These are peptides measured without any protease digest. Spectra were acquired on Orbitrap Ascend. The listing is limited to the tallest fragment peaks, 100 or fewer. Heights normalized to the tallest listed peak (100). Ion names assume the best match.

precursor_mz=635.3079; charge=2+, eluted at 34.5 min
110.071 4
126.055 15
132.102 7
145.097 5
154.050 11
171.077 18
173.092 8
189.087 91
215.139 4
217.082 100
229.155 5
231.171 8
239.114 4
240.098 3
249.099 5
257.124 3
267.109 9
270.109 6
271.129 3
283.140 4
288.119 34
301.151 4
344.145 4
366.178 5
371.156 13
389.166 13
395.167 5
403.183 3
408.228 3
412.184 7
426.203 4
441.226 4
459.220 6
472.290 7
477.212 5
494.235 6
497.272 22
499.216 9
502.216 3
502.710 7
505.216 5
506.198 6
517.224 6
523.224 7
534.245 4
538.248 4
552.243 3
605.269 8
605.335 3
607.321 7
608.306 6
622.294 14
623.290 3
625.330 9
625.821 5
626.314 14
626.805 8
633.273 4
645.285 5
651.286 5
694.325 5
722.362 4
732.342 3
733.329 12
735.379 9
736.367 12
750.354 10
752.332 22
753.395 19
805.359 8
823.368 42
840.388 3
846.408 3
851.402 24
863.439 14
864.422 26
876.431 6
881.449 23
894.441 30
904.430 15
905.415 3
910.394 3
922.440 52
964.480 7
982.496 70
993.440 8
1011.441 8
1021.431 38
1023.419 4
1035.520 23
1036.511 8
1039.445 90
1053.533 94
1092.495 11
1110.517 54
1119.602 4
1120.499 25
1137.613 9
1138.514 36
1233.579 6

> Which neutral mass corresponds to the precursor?
1268.601 Da, obtained as 2 × (m/z − 1.00728).

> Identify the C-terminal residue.
L/I, leucine or isoleucine.

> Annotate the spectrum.
132.102 (y1 +L), 231.171 (y2 +V), 497.272 (y4 +HE), 625.330 (y5 +Q), 753.395 (y6 +Q), 881.449 (y7 +Q), 441.226 (y7++), 982.496 (y8 +T), 1053.533 (y9 +A), 217.082 (b2 +SE), 288.119 (b3 +A), 389.166 (b4 +T), 517.224 (b5 +Q), 645.285 (b6 +Q), 910.394 (b8 +QH), 1039.445 (b9 +E), 1138.514 (b10 +V), 607.321 (y5-H2O), 608.306 (y5-NH3), 735.379 (y6-H2O), 736.367 (y6-NH3), 863.439 (y7-H2O), 864.422 (y7-NH3), 964.480 (y8-H2O), 1035.520 (y9-H2O), 1036.511 (y9-NH3), 270.109 (b3-H2O), 371.156 (b4-H2O), 499.216 (b5-H2O), 1021.431 (b9-H2O), 1120.499 (b10-H2O), 189.087 (a2), 1110.517 (a10), 145.097 (AT-CO internal), 173.092 (AT internal), 239.114 (HE-CO internal), 249.099 (HE-H2O internal), 257.124 (QQ internal), 267.109 (HE internal), 283.140 (ATQ-H2O internal), 301.151 (ATQ internal), 366.178 (HEV internal), 395.167 (QHE internal), 494.235 (QHEV internal), 523.224 (QQHE internal), 110.071 (immonium H)

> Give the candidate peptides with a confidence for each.
SEATQQQHEVL
Chance of being right: 99%

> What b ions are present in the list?
b2, b3, b4, b5, b6, b8, b9 and b10.

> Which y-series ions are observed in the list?
y1, y2, y4, y5, y6, y7, y8 and y9.